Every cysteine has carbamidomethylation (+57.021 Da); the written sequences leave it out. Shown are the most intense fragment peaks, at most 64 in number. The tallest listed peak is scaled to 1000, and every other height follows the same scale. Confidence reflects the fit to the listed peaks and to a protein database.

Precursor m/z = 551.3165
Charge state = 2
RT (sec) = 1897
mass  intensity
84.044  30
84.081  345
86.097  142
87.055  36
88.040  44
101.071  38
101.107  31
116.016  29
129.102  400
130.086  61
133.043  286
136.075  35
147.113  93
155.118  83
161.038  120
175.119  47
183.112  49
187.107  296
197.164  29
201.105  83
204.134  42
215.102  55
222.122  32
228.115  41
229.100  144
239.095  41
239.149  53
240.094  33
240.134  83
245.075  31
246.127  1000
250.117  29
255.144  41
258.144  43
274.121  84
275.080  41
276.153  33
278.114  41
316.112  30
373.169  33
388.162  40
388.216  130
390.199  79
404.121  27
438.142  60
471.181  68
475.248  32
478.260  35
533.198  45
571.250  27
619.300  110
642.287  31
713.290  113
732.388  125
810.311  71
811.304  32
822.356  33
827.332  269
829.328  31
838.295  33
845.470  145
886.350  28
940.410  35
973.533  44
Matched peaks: {"y1": 147.11, "y2": 204.13, "y4": 388.22, "y5": 475.25, "y7": 619.30, "y8": 732.39, "y9": 845.47, "y10": 973.53, "b10++": 478.26, "y1-H2O": 129.10, "y1-NH3": 130.09, "y2-NH3": 187.11, "b2-H2O": 239.15, "b2-NH3": 240.13, "a1": 101.11, "int LGS": 258.14, "Imm-Q-NH3": 84.04, "Imm-K-NH3": 84.08, "Imm-L/I": 86.10, "Imm-Q": 101.07}
Match: KQLLGSSPSGK, probability 99%
Mods: none
Formula: C47H84N14O16
Error: -0.5 ppm
Matched intensity: 39%
Bond coverage: 8 of 10
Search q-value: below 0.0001
Protein match: Putative pre-mRNA-splicing factor ATP-dependent RNA helicase DHX32 (Dhx32, Q8BZS9)
Measured neutral mass: 1100.618 Da

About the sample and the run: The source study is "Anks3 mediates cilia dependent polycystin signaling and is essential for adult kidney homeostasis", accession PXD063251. The sample analysed here came from Mus musculus. Conditions of this sample: strain: Pkd1 flox/flox; Pax8rtTA; TetOCre; material: primary kidney cell culture; extract: anti-Anks3 immunoprecipitate, 75 kDa gel band. Proteolytic enzyme: trypsin. Measurements were performed with Q Exactive Plus as the instrument.